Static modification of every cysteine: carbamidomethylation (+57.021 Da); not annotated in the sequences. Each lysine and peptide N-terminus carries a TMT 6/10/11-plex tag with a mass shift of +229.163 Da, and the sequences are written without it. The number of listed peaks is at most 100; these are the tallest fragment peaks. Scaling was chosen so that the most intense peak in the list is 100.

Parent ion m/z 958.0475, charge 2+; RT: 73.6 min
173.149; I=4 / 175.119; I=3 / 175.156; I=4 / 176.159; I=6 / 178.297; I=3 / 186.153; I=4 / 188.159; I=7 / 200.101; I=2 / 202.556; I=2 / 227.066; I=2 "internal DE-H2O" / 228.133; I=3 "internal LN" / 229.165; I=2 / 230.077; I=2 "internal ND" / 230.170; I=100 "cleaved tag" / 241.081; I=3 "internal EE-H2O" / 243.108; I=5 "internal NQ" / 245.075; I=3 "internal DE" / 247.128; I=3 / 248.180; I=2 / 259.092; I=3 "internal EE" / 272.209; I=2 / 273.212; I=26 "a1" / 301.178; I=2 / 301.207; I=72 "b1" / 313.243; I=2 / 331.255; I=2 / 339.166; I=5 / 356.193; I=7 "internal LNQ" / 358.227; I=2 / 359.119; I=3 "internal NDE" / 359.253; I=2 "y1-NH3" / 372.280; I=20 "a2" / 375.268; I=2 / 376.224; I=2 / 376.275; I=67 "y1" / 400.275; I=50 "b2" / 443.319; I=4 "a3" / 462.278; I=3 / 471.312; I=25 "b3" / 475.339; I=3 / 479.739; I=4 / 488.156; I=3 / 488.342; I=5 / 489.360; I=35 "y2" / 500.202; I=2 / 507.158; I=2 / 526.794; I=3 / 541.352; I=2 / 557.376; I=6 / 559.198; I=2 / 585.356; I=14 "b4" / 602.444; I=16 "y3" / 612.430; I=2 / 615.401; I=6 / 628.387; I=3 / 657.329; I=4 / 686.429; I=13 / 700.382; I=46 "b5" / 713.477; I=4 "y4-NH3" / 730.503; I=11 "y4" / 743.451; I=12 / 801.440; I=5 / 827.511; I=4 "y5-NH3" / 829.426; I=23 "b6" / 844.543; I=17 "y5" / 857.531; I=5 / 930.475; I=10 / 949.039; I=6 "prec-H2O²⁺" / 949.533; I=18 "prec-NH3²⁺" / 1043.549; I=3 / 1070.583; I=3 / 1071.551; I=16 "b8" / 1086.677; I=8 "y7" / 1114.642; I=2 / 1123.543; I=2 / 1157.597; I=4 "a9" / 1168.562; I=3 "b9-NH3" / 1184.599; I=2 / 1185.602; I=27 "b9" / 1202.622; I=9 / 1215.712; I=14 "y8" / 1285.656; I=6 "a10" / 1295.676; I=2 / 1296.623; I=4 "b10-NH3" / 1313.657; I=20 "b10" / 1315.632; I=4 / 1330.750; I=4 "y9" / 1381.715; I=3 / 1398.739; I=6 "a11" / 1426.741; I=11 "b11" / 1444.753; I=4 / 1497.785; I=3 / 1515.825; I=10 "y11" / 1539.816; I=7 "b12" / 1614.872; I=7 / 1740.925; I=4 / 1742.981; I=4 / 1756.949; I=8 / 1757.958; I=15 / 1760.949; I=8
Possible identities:
* AVANDEELNQLLK [99%]
Formula: C78[13C]8H145N19[15N]2O27; Precursor mass error: -1.2 ppm; Matched intensity: 75%; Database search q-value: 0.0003

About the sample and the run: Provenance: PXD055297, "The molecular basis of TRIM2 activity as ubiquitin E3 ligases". The study's record names Homo sapiens and Mus musculus. The sample: method: TMT isobaric labelling, high pH reversed-phase fractionation, nanoLC-MS/MS DDA; fraction: fraction 10. Protein cleavage by trypsin. For these spectra the fragmentation method was HCD.